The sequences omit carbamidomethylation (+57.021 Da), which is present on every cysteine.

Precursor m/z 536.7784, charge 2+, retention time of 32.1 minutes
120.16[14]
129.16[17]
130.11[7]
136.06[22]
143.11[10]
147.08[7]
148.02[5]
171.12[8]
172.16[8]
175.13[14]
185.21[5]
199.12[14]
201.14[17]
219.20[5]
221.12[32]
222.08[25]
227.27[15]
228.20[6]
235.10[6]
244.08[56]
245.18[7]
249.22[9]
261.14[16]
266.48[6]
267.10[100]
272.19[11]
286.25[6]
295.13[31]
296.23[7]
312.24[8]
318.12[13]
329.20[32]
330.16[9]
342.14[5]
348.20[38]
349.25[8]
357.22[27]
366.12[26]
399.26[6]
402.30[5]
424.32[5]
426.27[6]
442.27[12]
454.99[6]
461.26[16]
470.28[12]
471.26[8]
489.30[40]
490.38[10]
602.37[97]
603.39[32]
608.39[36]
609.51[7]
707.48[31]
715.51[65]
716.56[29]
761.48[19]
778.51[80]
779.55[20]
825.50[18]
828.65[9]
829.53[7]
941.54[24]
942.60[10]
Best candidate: MYAVFISGGK (0.99)
Elemental formula: C50H77N11O13S
Matched intensity: 41%
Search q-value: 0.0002
Residues whose order the peaks leave open: none
Fragment matches:
120.16 imm F
129.16 y1-H2O
136.06 imm Y
147.08 y1
261.14 y3
267.10 a2
295.13 b2
348.20 y4
366.12 b3
461.26 y5
608.39 y6
609.51 y6 isotope
707.48 y7
761.48 y8-NH3
778.51 y8
779.55 y8 isotope
941.54 y9
942.60 y9 isotope

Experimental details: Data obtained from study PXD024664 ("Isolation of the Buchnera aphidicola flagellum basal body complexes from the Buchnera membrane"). Sample organism: Buchnera aphidicola str. APS (Acyrthosiphon pisum). The sample: strain: APS (symbiont of Acyrthosiphon pisum); material: Buchnera cells isolated from pea aphids; host: Acyrthosiphon pisum line LSR1, 4th instar. Proteins were proteolysed with trypsin. Measurements were performed with Orbitrap Fusion as the instrument. Fragment masses are of low resolution, good to about 0.5 m/z.